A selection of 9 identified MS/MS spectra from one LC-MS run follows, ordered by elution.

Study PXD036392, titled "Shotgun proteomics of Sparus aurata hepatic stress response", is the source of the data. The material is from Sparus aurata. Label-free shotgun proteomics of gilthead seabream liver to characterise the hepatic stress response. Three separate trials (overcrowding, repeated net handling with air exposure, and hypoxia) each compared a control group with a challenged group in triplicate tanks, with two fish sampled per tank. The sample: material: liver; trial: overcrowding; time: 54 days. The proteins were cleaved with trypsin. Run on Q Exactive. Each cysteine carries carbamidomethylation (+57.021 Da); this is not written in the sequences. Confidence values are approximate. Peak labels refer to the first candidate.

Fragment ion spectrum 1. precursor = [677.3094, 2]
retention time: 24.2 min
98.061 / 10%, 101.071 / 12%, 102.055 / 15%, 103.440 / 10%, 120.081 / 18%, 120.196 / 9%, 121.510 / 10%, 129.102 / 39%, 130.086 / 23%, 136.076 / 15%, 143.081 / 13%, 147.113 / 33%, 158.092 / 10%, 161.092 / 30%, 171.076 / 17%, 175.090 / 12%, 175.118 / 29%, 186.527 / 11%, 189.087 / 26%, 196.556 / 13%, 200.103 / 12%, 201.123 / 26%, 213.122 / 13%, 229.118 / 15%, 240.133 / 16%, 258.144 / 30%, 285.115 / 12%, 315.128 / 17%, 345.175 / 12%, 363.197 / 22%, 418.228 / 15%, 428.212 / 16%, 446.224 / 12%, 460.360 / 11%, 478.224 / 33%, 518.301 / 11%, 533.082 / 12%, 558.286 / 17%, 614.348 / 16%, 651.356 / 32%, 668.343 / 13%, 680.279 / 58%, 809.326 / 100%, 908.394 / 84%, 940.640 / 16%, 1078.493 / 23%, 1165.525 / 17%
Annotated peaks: {"102.06": "imm E", "158.09": "y1-NH3", "161.09": "a2", "171.08": "b2-H2O", "175.12": "y1", "189.09": "b2", "201.12": "internal VE-CO", "229.12": "internal VE", "240.13": "internal SGL-H2O", "258.14": "internal SGL", "315.13": "b4-H2O", "345.18": "internal SSGL", "363.20": "y3", "418.23": "a5", "428.21": "b5-H2O", "446.22": "b5", "478.22": "y4", "680.28": "y6", "809.33": "y7", "908.39": "y8", "1078.49": "y10", "1165.53": "y11"}
Best candidate: TSSGLVESDDTSR (secure, 99%)
Matched intensity: 61%

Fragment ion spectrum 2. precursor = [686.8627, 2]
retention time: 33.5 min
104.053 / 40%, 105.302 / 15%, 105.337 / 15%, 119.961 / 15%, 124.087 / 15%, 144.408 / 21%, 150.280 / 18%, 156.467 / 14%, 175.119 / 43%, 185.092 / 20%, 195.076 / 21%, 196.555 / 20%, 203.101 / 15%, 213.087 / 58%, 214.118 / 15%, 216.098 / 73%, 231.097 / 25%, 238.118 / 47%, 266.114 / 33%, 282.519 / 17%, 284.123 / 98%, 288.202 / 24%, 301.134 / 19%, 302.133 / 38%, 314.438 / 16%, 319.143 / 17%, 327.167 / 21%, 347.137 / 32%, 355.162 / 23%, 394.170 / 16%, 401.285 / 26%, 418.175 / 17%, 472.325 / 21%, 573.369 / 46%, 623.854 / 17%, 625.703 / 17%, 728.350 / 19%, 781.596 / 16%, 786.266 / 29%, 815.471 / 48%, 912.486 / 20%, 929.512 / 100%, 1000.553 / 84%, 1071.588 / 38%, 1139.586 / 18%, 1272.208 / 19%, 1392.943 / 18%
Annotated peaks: {"175.12": "y1", "203.10": "a2", "213.09": "b2-H2O", "214.12": "internal AAA", "216.10": "internal NT", "231.10": "b2", "284.12": "b3-H2O", "288.20": "y2", "302.13": "b3", "355.16": "b4-H2O", "401.29": "y3", "472.33": "y4", "573.37": "y5", "815.47": "y7", "912.49": "y8-NH3", "929.51": "y8", "1000.55": "y9", "1071.59": "y10"}
Best candidate: ETAAANQNTALIR (secure, 99%)
Matched intensity: 57%

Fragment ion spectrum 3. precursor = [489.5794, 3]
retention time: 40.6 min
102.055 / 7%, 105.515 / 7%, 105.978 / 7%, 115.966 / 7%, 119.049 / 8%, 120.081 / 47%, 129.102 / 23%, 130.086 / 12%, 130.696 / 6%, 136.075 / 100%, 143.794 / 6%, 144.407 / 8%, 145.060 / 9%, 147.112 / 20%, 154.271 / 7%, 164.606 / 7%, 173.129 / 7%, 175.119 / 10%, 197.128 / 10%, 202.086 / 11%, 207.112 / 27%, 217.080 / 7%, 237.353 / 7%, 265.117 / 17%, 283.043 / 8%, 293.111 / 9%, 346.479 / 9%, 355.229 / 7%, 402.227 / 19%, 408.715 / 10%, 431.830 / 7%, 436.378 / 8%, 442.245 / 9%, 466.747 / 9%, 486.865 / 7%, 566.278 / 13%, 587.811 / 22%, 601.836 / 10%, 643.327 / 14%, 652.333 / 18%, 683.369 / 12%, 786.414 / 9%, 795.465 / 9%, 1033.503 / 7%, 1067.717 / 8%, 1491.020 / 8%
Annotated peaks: {"102.06": "imm E", "136.08": "imm Y", "175.12": "y1", "265.12": "a2", "293.11": "b2", "402.23": "y7++", "466.75": "y8++", "587.81": "y10++", "643.33": "y11-H2O++", "652.33": "y11++", "786.41": "y7-NH3"}
Best candidate: YEELESLSANRR (probable, 90%)
Matched intensity: 39%

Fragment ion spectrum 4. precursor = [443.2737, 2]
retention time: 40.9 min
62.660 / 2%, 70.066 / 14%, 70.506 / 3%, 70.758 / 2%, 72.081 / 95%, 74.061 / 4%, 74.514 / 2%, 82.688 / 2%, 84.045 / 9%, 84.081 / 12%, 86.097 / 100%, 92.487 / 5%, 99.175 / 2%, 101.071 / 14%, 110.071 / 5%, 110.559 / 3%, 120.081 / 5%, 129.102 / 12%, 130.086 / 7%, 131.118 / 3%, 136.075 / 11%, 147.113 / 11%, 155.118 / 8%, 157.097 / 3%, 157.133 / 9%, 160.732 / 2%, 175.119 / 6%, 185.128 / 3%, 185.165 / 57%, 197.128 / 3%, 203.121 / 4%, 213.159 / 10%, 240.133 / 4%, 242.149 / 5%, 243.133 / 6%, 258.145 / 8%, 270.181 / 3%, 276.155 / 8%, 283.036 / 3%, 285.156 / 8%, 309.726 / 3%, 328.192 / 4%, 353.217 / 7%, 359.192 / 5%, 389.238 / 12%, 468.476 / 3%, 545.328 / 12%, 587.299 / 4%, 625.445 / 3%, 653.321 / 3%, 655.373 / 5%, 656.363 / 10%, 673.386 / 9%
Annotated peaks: {"72.08": "imm V", "84.05": "imm E-H2O", "84.08": "imm K-NH3", "86.10": "imm L/I", "101.07": "imm Q", "129.10": "y1-H2O", "130.09": "y1-NH3", "147.11": "y1", "157.10": "internal GV", "185.17": "a2", "213.16": "b2", "242.15": "internal LQ", "243.13": "internal LE", "258.15": "y2-H2O", "270.18": "internal GVL", "276.16": "y2", "285.16": "internal QGV", "328.19": "y6-H2O++", "389.24": "y3", "545.33": "y5", "655.37": "y6-H2O", "656.36": "y6-NH3", "673.39": "y6"}
Best candidate: VLQGVLEK (secure, 98%)
Matched intensity: 76%

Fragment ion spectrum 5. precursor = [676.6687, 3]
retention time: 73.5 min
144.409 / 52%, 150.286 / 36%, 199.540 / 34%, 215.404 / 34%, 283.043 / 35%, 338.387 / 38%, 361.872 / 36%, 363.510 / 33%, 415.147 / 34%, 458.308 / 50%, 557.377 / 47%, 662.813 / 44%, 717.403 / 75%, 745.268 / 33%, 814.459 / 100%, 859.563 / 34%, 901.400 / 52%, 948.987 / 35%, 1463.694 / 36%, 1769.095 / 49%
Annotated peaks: {"458.31": "y4", "557.38": "y5", "717.40": "y6", "814.46": "y7", "901.40": "b7"}
Best candidate: ITQYHEEPDTPCVLGLR (probable, 90%)
Matched intensity: 36%

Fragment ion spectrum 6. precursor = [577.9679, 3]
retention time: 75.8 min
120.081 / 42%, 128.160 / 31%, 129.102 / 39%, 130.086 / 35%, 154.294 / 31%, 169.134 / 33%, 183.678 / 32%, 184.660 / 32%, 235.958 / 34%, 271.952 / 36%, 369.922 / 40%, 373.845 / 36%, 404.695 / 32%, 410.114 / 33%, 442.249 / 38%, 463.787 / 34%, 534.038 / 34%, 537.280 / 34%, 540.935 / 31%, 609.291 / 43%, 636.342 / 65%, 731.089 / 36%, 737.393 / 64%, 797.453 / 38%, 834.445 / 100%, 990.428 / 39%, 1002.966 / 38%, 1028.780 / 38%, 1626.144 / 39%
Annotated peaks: {"120.08": "imm F", "537.28": "y4", "636.34": "y5", "737.39": "y6", "834.45": "y7"}
Best candidate: KPGDWGAVSPTVQSFR (probable, 90%)
Matched intensity: 26%

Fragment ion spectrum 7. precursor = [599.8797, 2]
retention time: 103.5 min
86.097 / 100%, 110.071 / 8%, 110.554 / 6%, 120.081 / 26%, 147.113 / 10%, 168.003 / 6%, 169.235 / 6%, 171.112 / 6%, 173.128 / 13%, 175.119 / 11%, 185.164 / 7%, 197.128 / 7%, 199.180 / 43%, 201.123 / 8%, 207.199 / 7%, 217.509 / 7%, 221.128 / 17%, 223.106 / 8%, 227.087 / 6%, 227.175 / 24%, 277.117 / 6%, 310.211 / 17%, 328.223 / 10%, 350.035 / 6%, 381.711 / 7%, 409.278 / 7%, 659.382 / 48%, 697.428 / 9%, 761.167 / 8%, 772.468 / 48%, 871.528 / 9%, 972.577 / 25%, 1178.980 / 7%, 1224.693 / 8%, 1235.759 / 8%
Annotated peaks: {"86.10": "imm L/I", "171.11": "internal IG", "173.13": "internal TV-CO", "175.12": "y1", "199.18": "a2", "201.12": "internal TV", "227.18": "b2", "310.21": "b3-H2O", "328.22": "b3", "409.28": "b4-H2O", "659.38": "y7", "772.47": "y8", "871.53": "y9", "972.58": "y10"}
Best candidate: IITVIGSGLIGR (probable, 90%)
Matched intensity: 67%

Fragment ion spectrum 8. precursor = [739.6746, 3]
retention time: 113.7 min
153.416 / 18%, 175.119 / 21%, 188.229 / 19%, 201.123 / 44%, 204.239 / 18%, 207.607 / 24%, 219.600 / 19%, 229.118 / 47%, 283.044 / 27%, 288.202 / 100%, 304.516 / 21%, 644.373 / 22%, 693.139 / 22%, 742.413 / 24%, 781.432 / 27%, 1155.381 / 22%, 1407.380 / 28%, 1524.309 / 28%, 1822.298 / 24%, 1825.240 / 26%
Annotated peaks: {"175.12": "y1", "201.12": "a2", "229.12": "b2", "288.20": "y2", "644.37": "y5", "781.43": "y6"}
Best candidate: EVVFNPEDDDFEHQLDLR (probable, 90%)
Matched intensity: 45%

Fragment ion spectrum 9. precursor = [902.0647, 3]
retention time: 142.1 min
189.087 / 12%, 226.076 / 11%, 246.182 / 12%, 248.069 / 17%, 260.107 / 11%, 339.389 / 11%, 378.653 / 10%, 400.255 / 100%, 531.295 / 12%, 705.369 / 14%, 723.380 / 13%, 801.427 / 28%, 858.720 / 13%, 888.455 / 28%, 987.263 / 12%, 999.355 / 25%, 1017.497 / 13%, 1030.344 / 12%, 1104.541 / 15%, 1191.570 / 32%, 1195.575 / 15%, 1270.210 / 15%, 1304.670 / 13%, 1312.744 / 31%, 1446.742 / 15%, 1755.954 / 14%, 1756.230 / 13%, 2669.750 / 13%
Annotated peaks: {"246.18": "y2", "248.07": "b2", "260.11": "internal MQ", "400.26": "y4", "531.30": "y5", "801.43": "y9", "888.46": "y10", "999.36": "b9", "1017.50": "y11", "1104.54": "y12", "1191.57": "y13", "1304.67": "y14", "1446.74": "y16"}
Best candidate: SCTEGFEGMMQAALSSESGGGVMPGVK (probable, 90%)
Matched intensity: 61%